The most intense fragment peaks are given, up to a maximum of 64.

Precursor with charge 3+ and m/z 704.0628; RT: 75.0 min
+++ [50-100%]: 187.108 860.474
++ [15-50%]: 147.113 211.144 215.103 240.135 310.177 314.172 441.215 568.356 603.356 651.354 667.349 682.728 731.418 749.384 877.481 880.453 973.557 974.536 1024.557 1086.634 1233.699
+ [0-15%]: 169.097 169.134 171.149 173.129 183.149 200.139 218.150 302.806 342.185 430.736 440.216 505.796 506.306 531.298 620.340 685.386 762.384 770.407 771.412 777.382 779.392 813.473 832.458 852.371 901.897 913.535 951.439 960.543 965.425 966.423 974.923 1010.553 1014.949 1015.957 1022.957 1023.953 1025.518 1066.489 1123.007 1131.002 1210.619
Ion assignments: 860.474 -> b7, 973.557 -> b8, 1086.634 -> b9, 682.728 -> parent-CH4SO 3+, 749.384 -> y7, 1233.699 -> b10, 147.113 -> y1, 731.418 -> b6, 877.481 -> y8, 568.356 -> b5, 1024.557 -> y9, 200.139 -> y2-H2O, 218.150 -> y2, 620.340 -> y6, 685.386 -> y7-CH4SO, 430.736 -> b7 2+
Putative IDs:
- NRIAIYELLFKEGVM(+15.99)VAK - 99%
Mods: oxidation on M15
Formula: C97H160N24O26S
Calculated mass: 2109.1656 Da
Error: +0.4 ppm
Matched intensity: 33%
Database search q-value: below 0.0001
Neutral mass: 2109.167 Da
Residues the ladder does not order: N1-I5, G13-V16

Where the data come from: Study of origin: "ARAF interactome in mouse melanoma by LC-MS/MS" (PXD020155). Sample: Mus musculus. Sample details: strain: NRAS-mutated mouse melanoma cells; material: cultured melanoma cells; medium: HAM F-12 with 10% fetal bovine serum; extract: anti-ARAF immunoprecipitation, on-bead tryptic digest. Proteolysis: trypsin. Acquired on Q Exactive HF-X with HCD.